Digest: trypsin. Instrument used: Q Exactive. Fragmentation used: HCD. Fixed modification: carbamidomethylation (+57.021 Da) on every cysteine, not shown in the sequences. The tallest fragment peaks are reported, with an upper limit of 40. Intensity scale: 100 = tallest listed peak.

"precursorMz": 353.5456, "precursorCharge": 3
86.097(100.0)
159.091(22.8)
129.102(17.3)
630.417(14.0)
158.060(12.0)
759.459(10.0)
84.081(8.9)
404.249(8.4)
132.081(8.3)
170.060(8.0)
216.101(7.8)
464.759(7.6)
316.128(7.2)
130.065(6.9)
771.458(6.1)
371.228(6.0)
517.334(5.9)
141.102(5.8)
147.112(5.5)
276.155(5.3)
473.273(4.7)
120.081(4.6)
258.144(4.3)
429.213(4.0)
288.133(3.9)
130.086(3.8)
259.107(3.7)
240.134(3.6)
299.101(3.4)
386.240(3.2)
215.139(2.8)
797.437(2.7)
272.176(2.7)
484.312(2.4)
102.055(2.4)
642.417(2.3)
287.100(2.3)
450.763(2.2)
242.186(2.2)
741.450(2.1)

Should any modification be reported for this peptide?
No modifications to list.

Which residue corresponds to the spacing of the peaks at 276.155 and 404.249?
Peak-to-peak difference 128.094; matches lysine (K), residue mass 128.095.

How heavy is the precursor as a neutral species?
Computed: 1057.615 Da. Method: (m/z − 1.00728) × 3.

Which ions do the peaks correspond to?
- imm(L/I), 86.097
- imm(W), 159.091
- y1-H2O+, 129.102
- y5+, 630.417
- y6+, 759.459
- imm(K-NH3), 84.081
- y3+, 404.249
- y7-NH3++, 464.759
- internal-WE, 316.128
- y6-H2O++, 371.228
- y4+, 517.334
- y1+, 147.112
- y2+, 276.155
- y7++, 473.273
- y2-H2O+, 258.144
- b3+, 429.213
- internal-WE-CO, 288.133
- y1-NH3+, 130.086
- y3-H2O+, 386.240
- a2+, 272.176
- internal-ELIK, 484.312
- imm(E), 102.055
- internal-IK, 242.186
- y6-H2O+, 741.450

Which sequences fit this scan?
IWELIKEK
Confidence: firm, 99%
Also possible: none close

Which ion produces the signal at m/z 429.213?
The identity of the m/z 429.213 peak is b3+: the first 3 residues (IWE), charge 1+.

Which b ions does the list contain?
b3.